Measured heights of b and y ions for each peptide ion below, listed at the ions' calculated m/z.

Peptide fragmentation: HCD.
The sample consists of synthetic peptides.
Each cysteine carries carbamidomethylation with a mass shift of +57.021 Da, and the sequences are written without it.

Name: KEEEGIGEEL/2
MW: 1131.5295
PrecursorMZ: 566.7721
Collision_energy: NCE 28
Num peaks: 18
132.102 62 y1
258.145 6 b2
261.145 26 y2
372.182 6 b7(2+)
387.187 8 b3
390.187 3 y3
436.703 5 b8(2+)
447.209 7 y4
501.225 7 b9(2+)
516.230 12 b4
560.293 2 y5
573.251 10 b5
617.314 3 y6
686.336 99 b6
743.357 33 b7
746.357 2 y7
872.400 100 b8
1001.442 96 b9

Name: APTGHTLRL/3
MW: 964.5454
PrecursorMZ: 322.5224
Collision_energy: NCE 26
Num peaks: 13
132.102 2 y1
169.097 7 b2
251.671 4 y4(2+)
288.203 12 y2
320.200 45 y5(2+)
348.711 31 y6(2+)
399.235 100 y7(2+)
401.287 26 y3
447.761 57 y8(2+)
502.335 66 y4
639.394 13 y5
696.415 48 y6
797.463 35 y7

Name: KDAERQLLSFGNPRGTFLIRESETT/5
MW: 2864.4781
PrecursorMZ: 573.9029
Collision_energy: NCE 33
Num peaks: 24
120.066 100 y1
221.113 16 y2
244.129 6 b2
300.659 3 b5(2+)
364.688 5 b6(2+)
421.230 13 b7(2+)
477.772 15 b8(2+)
521.288 7 b9(2+)
548.288 2 y9(2+)
557.297 3 b15(3+)
590.980 4 b16(3+)
594.822 3 b10(2+)
623.333 6 b11(2+)
640.003 9 b17(3+)
680.354 20 b12(2+)
715.392 3 b19(3+)
722.332 3 y6
728.369 3 b6
835.442 9 b15(2+)
839.431 6 y15(2+)
839.450 6 b22(3+)
841.453 6 b7
882.465 5 b23(3+)
959.500 5 b17(2+)

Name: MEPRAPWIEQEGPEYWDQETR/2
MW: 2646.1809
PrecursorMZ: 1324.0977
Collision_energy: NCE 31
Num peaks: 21
175.119 9 y1
276.167 21 y2
514.244 8 b4
533.268 58 y4
585.281 6 b5
648.295 3 y5
834.374 2 y6
868.413 1 b7
981.497 1 b8
997.437 9 y7
1031.961 2 y16(2+)
1110.540 8 b9
1194.056 100 y19(2+)
1223.533 3 y9
1238.599 2 b10
1280.554 15 y10
1367.641 9 b11
1424.663 2 b12
1537.655 4 y12
1650.758 3 b14
1666.698 2 y13

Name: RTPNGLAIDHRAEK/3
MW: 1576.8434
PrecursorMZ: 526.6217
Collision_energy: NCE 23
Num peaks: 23
147.113 2 y1
263.640 1 b5(2+)
320.182 1 b6(2+)
320.680 9 y5(2+)
355.701 1 b7(2+)
378.193 1 y6(2+)
434.735 2 y7(2+)
469.252 1 b4
470.254 2 y8(2+)
503.294 1 y4
526.273 100 b5
526.796 20 y9(2+)
616.336 1 b11(2+)
639.357 2 b6
640.353 2 y5
651.855 1 b12(2+)
710.394 3 b7
711.378 1 y13(2+)
716.376 3 b13(2+)
755.379 2 y6
868.464 1 y7
938.505 4 b9
939.501 2 y8

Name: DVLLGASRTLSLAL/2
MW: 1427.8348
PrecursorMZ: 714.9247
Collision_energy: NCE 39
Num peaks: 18
132.102 36 y1
203.139 27 y2
215.103 100 b2
328.187 50 b3
441.271 4 b4
498.292 3 b5
656.361 4 b7
773.488 6 y7
812.462 6 b8
860.520 10 y8
913.510 8 b9
931.557 11 y9
988.579 70 y10
1026.594 6 b10
1101.663 28 y11
1113.626 20 b11
1214.747 7 y12
1226.710 4 b12

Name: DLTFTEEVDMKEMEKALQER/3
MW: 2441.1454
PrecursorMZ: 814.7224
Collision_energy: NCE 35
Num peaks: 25
175.119 85 y1
229.118 100 b2
304.162 10 y2
330.166 47 b3
432.220 20 y3
545.304 21 y4
567.285 6 y9(2+)
578.282 5 b5
616.341 51 y5
631.332 20 y10(2+)
696.852 38 y11(2+)
744.436 38 y6
754.366 32 y12(2+)
803.900 32 y13(2+)
868.421 37 y14(2+)
873.479 28 y7
932.943 40 y15(2+)
983.466 69 y16(2+)
1004.519 31 y8
1057.001 33 y17(2+)
1107.525 21 y18(2+)
1133.562 40 y9
1261.657 10 y10
1392.697 5 y11
1507.724 6 y12

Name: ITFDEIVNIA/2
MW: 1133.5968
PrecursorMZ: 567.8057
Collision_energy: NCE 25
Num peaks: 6
203.139 29 y2
215.139 15 b2
606.277 43 b5
719.361 60 b6
818.429 27 b7
932.472 100 b8

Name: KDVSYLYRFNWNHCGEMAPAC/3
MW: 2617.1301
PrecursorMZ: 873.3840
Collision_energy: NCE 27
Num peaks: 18
179.048 67 y1
244.129 4 b2
250.086 15 y2
343.198 3 b3
347.138 100 y3
418.175 11 y4
793.891 3 b12(2+)
862.421 6 b13(2+)
942.436 5 b14(2+)
970.947 4 b15(2+)
1035.468 17 b16(2+)
1100.988 23 b17(2+)
1136.507 97 b18(2+)
1138.477 5 y18(2+)
1185.033 4 b19(2+)
1188.011 5 y19(2+)
1220.552 20 b20(2+)
1245.525 7 y20(2+)

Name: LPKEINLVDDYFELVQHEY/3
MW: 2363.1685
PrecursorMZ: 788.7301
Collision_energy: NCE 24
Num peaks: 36
182.081 4 y1
211.144 1 b2
311.124 1 y2
339.239 1 b3
394.701 1 y6(2+)
404.750 2 b7(2+)
448.183 5 y3
454.284 2 b8(2+)
459.222 1 y7(2+)
468.282 1 b4
511.798 2 b9(2+)
532.756 3 y8(2+)
569.311 4 b10(2+)
576.241 5 y4
650.843 3 b11(2+)
675.310 9 y5
695.409 2 b6
724.377 2 b12(2+)
788.394 55 y6
788.898 100 b13(2+)
808.493 3 b7
845.440 3 b14(2+)
894.975 1 b15(2+)
907.561 1 b8
917.436 5 y7
959.004 1 b16(2+)
1022.588 1 b9
1027.533 1 b17(2+)
1064.505 5 y8
1092.055 1 b18(2+)
1126.050 1 y18(2+)
1137.615 1 b10
1300.678 1 b11
1342.595 1 y10
1457.622 2 y11
1576.789 1 b13

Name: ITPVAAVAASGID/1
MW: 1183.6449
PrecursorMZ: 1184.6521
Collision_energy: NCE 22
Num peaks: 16
391.182 2 y4
411.260 2 b4
462.219 2 y5
482.297 4 b5
533.257 5 y6
553.334 18 b6
632.325 12 y7
652.403 72 b7
703.362 8 y8
723.440 67 b8
774.399 7 y9
794.477 100 b9
881.509 50 b10
938.531 39 b11
970.520 35 y11
1051.615 99 b12

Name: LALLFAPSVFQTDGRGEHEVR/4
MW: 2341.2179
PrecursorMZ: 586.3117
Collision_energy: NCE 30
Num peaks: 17
185.128 34 b2
274.187 9 y2
298.213 33 b3
411.297 4 b4
470.241 15 y8(2+)
477.564 4 y12(3+)
571.948 100 y15(3+)
578.279 18 y10(2+)
595.627 19 y16(3+)
629.402 3 b6
642.308 22 y11(2+)
715.842 45 y12(2+)
765.376 16 y13(2+)
808.892 32 y14(2+)
857.419 85 y15(2+)
892.937 27 y16(2+)
966.472 21 y17(2+)